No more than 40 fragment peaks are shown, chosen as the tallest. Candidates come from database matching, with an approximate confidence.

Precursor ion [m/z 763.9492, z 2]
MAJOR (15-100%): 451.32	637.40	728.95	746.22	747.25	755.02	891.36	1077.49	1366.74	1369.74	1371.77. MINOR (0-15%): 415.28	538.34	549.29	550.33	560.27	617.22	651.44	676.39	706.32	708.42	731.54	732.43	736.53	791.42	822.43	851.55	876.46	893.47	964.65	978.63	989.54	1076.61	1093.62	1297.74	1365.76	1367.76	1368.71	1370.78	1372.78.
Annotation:
451.32	y1 +K[TMTpro]
538.34	y2 +S
651.44	y3 +L
851.55	y5 +AE
964.65	y6 +L
1093.62	y7 +E
676.39	b3 +[TMTpro]-EEL
876.46	b5 +AE
989.54	b6 +L
1076.61	b7 +S
755.02	precursor-18^2+
First choice: [TMTpro]-EELAELSK[TMTpro] (90%); alternatively [TMTpro]-EDLESVVK[TMTpro] (5%)
Modified residues: a TMTpro tag on the N-terminus and a TMTpro tag on K8
Elemental formula: C55[13C]14H117N11[15N]4O22
Calculated mass: 1525.8849 Da
Precursor mass error: -0.7 ppm
Share of listed intensity explained: 24%
Cleavages seen: 6 of 7
Neutral mass: 1525.884 Da
Order taken from the database: A4-E5

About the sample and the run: Sample: Homo sapiens. Sample details: strain: HEK293; material: streptavidin pulldown of cell lysate; extract: biotinylated proteins (BASU proximity labelling, streptavidin enrichment); mixed conditions: ZIKV sfRNA-BoxB or control RNA motif, Zika virus or mock infection. The peptides result from digestion with trypsin. Recorded with CID fragmentation (instrument: Q Exactive HF). The fragment scans are low resolution (about ±0.5 m/z).